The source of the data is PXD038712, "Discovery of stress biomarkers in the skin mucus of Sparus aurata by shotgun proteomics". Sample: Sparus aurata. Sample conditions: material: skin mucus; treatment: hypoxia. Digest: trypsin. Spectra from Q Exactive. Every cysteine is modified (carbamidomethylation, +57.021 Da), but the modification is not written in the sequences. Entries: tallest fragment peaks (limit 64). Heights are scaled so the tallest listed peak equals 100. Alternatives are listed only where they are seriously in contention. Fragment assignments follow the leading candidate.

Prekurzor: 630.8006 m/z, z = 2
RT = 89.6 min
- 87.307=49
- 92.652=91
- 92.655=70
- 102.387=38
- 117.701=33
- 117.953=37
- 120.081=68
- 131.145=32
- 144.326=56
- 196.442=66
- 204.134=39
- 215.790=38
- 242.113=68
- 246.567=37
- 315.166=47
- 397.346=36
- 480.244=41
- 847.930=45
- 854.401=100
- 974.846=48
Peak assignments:
ion	m/z
y2 +GK	204.134
y4 +FE	480.244
y7 +TCL	854.401
y3-H2O	315.166
b3-H2O	242.113
imm. F	120.081
Peptide matches:
* GTTFTCLFEGK - 90%
Share of listed intensity explained: 35%; Protein: Ig-like domain-containing protein (A0A671USN8); Position in protein: 321-331; Species: Sparus aurata; Residues the ladder does not order: G1-F4, T5-L7, F8-E9, G10-K11